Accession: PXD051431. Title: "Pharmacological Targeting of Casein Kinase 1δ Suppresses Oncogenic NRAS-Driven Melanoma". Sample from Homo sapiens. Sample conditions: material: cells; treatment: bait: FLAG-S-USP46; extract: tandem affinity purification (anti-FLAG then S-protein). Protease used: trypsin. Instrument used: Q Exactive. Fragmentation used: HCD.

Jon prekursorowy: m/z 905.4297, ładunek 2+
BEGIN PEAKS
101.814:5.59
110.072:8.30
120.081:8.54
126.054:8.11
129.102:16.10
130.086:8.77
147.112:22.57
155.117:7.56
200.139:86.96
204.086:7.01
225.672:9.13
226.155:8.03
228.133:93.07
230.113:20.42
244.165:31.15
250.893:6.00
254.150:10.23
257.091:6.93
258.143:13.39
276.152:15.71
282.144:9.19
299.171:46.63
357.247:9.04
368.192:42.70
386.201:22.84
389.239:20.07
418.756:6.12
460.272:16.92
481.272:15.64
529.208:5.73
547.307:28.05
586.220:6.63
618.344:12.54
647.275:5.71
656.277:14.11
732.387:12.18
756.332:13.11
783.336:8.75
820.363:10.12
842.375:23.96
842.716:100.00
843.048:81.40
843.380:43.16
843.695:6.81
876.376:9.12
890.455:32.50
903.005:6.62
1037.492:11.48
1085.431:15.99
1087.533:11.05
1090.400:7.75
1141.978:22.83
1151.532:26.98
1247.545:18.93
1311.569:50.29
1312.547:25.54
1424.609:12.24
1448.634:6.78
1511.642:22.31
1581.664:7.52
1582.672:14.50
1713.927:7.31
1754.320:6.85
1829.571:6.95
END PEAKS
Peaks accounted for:
147.112 → y1 +K
276.152 → y2 +E
389.239 → y3 +L
460.272 → y4 +A
547.307 → y5 +S
618.344 → y6 +A
732.387 → y7 +N
890.455 → y9 +GT
1037.492 → y10 +M(ox)
1151.532 → y11 +N
1311.569 → y12 +C(cam)
228.133 → b2 +NI
299.171 → b3 +A
386.201 → b4 +S
129.102 → y1-H2O
130.086 → y1-NH3
258.143 → y2-H2O
1087.533 → y11-CH4SO
647.275 → y12-H2O^2
282.144 → b3-NH3
368.192 → b4-H2O
481.272 → b5-H2O
200.139 → a2
230.113 → internal ASA
Possible peptides:
1) NIASIC(cam)NM(ox)GTNASALEK [0.99]
PTMs: carbamidomethylation on C6 and oxidation on M8; Chemical formula: C72H124N22O28S2; Calculated mass: 1808.8397 Da; Error: +2.9 ppm; Explained intensity: 50%; Bonds covered: 14 of 16; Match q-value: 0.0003; Protein: Ubiquitin carboxyl-terminal hydrolase 46 (USP46, P62068); Position in protein: 5-21; Observed mass: 1808.845 Da